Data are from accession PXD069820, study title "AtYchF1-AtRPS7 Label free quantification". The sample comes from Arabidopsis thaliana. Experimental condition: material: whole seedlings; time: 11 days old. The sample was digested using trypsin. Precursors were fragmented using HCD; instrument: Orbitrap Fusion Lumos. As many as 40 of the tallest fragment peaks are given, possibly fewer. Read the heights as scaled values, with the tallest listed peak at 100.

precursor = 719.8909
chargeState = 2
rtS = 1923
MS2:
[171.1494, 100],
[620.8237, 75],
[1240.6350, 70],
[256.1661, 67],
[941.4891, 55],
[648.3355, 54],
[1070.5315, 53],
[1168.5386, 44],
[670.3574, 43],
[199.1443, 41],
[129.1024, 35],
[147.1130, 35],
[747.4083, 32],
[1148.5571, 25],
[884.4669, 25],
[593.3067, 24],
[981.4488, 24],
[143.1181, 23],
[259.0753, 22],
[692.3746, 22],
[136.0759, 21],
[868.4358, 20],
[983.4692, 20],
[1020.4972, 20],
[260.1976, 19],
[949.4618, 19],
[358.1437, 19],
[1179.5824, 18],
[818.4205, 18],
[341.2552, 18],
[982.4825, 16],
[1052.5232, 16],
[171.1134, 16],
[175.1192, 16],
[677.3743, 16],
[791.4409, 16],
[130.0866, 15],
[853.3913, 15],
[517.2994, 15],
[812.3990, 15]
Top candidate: VVGLEGHVMEQLK (99%)
Modifications: none
Mass error: +1.6 ppm
Matched intensity: 69%
Cleavages seen: 11 of 12
What each peak is: 129.1024 [y1-H2O], 130.0866 [y1-NH3], 143.1181 [int GL-CO], 147.1130 [y1], 171.1134 [int GL], 171.1494 [a2], 199.1443 [b2], 256.1661 [b3], 260.1976 [y2], 517.2994 [y4], 620.8237 [y11^2+], 648.3355 [y5], 670.3574 [y12^2+], 692.3746 [b7], 747.4083 [y6], 791.4409 [b8], 884.4669 [y7], 941.4891 [y8], 1052.5232 [y9-H2O], 1070.5315 [y9], 1179.5824 [b11], 1240.6350 [y11]